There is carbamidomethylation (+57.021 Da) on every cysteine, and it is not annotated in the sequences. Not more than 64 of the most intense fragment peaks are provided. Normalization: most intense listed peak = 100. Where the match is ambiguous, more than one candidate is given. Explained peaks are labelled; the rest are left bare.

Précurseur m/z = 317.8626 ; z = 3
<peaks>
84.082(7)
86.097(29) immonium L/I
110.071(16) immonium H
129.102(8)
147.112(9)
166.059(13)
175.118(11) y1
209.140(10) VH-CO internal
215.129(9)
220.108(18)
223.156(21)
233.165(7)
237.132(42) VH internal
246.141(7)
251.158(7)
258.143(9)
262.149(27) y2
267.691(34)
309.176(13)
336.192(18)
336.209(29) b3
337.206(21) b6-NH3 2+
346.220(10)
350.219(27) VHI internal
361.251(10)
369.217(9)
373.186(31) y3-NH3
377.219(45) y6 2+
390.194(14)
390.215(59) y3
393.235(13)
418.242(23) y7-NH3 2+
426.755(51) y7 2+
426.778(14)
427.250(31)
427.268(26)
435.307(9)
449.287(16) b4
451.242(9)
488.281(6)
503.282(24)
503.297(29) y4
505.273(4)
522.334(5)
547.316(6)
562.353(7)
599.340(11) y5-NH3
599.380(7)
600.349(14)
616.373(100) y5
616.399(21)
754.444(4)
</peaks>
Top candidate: VVHIIQSR
Confidence in the match: secure, 99%
Modifications: none
Chemical formula: C42H74N14O11
Error: -0.2 ppm
Matched intensity: 57%
Bonds covered: 7 of 7
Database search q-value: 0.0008
Measured neutral mass: 950.566 Da
Order not fixed by the main ion series: none

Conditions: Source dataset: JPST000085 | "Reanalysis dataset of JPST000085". Sample: Homo sapiens. Sample conditions: strain: 585A1 induced pluripotent stem cell line; material: cells. Enzyme used for proteolysis: trypsin. Instrument | TripleTOF 5600.